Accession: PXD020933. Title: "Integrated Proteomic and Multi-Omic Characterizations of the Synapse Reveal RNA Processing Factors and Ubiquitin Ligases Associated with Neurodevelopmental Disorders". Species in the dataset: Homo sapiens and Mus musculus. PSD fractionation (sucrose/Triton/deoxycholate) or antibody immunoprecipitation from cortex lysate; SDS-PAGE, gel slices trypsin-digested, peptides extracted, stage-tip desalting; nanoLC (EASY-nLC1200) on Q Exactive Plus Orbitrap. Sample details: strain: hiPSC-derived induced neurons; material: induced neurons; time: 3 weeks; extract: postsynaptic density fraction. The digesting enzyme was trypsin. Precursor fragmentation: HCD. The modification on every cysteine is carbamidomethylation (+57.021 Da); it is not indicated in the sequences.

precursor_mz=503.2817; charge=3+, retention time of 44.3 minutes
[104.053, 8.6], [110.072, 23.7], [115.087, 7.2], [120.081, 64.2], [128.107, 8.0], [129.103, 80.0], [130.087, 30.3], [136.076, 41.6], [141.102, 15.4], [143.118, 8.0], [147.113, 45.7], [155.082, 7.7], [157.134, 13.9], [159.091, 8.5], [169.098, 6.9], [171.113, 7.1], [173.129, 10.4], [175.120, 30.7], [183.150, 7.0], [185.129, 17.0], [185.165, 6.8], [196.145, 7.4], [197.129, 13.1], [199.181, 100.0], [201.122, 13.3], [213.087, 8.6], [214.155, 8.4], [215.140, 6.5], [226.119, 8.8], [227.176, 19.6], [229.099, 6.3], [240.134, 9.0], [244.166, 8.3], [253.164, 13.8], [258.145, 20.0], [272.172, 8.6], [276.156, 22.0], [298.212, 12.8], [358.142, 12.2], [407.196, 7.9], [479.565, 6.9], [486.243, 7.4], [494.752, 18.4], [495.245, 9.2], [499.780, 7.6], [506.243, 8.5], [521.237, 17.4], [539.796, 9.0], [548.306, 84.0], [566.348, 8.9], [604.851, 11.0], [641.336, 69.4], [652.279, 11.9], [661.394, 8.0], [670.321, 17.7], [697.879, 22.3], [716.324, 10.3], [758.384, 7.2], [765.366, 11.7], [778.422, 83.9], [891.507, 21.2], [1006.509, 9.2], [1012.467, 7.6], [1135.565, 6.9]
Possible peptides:
- LILRPQAPDPMEK [firm]
Modifications: none; Elemental formula: C67H114N18O19S; Monoisotopic mass: 1506.8228 Da; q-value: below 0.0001; Precursor neutral mass: 1506.823 Da
What each peak is: 104.053 -> imm(M); 129.103 -> y1-H2O; 130.087 -> y1-NH3; 147.113 -> y1; 199.181 -> a2; 227.176 -> b2; 258.145 -> y2-H2O; 276.156 -> y2; 358.142 -> int(PME); 407.196 -> y3; 486.243 -> y4-H2O; 641.336 -> y11^2; 697.879 -> y12^2; 716.324 -> y6